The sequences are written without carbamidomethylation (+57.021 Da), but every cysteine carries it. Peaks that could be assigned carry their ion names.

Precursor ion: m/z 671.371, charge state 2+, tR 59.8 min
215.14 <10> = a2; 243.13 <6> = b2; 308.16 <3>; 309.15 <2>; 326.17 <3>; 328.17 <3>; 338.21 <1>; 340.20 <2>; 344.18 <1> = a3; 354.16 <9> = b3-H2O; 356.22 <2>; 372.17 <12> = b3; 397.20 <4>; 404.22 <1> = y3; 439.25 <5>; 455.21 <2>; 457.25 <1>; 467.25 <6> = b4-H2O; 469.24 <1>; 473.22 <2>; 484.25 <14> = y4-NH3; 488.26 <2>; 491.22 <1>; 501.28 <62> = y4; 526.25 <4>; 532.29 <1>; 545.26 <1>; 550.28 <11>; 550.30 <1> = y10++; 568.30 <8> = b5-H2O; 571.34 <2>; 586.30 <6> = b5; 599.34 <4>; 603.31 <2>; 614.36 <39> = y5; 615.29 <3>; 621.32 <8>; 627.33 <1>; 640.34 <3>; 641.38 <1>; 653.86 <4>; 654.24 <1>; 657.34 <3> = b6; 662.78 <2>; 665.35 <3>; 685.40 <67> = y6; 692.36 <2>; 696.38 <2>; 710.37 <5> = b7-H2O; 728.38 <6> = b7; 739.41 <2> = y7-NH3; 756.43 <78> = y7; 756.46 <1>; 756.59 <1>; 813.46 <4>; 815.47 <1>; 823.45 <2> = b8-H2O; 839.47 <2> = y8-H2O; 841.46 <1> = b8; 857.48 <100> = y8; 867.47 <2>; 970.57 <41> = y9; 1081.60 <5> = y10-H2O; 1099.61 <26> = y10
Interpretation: EIELTAALPTQR (prob. 0.50); alternatively EIEITAALPTQR (prob. 0.50)

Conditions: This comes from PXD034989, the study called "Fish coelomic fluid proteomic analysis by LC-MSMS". Digestion was done with trypsin. The instrument was timsTOF Pro.